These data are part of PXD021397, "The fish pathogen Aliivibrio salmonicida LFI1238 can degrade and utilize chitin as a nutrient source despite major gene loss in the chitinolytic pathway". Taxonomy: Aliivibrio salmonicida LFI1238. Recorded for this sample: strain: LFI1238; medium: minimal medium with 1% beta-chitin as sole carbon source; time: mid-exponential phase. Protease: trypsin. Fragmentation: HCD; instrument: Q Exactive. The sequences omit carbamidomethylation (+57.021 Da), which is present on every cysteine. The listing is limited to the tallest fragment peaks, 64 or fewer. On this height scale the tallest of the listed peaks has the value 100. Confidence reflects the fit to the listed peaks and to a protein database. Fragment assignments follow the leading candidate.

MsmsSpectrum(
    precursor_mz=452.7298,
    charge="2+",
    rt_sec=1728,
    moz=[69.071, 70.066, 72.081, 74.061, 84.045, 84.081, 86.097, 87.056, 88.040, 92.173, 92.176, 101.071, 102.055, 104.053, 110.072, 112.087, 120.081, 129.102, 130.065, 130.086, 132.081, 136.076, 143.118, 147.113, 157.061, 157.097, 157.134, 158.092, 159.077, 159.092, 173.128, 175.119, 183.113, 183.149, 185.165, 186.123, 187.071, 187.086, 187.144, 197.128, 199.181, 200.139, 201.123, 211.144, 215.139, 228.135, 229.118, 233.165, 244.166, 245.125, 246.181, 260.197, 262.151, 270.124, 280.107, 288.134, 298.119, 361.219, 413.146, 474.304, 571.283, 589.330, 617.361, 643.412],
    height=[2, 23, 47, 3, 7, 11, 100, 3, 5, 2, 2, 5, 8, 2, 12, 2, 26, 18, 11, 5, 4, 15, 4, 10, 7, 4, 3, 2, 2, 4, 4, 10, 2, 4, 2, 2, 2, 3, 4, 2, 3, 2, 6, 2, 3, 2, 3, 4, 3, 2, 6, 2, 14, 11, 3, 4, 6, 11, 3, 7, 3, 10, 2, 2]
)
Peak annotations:
ion	m/z
y1 +R	175.119
y2 +S	262.151
y3 +V	361.219
y4 +L	474.304
y5 +D	589.330
y1-NH3	158.092
y2-NH3	245.125
b2-H2O	298.119
b3-H2O	413.146
a1	102.055
a2	288.134
int(DL-CO)	201.123
int(DL)	229.118
immonium V	72.081
immonium E-H2O	84.045
immonium L/I	86.097
immonium D	88.040
immonium R-NH3	112.087
immonium W	159.092
Suggested sequence: EWDLVSR [99%]
Elemental formula: C40H61N11O13
Monoisotopic mass: 903.4450 Da
Mass error: +0.0 ppm
Explained intensity: 50%
Cleavages seen: 5 of 6
Organism: Aliivibrio salmonicida
Order not shown by the fragments: E1-W2